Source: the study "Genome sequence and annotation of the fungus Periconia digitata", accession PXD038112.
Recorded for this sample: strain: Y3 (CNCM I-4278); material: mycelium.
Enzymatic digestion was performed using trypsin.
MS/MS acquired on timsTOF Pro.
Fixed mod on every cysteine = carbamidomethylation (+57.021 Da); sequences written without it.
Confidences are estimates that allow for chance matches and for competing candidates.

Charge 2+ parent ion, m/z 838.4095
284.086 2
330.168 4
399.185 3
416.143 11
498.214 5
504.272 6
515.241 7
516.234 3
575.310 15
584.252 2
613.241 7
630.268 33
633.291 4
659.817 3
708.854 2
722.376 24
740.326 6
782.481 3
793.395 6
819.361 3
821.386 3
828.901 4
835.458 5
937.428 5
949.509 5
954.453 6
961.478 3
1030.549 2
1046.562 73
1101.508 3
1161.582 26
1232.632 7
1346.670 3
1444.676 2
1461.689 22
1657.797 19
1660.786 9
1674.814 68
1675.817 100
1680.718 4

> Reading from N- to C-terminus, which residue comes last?
Arginine (R)

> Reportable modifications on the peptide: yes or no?
No, nothing to report.

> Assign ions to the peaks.
m/z 504.272: y4
m/z 575.310: y5 +A
m/z 722.376: y6 +F
m/z 835.458: y7 +L
m/z 949.509: y8 +N
m/z 1046.562: y9 +P
m/z 1161.582: y10 +D
m/z 1232.632: y11 +A
m/z 1346.670: y12 +N
m/z 1461.689: y13 +D
m/z 330.168: b3 +TID
m/z 515.241: b5 +NA
m/z 630.268: b6 +D
m/z 954.453: b9 +PNL
m/z 1101.508: b10 +F
m/z 1444.676: y13-NH3
m/z 498.214: b5-NH3
m/z 613.241: b6-NH3
m/z 937.428: b9-NH3
m/z 1675.817: prec

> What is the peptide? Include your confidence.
{"TIDNADPNLFATEVR": 0.99}

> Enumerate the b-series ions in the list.
b3, b5, b6, b9 and b10.

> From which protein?
PDZ GRASP-type domain-containing protein (PDIGIT_LOCUS11582, A0A9W4UMK1), residues 89 to 103.

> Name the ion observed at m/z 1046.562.
For m/z 1046.562, the assignment is y9: the last 9 residues (PNLFATEVR), charge 1+.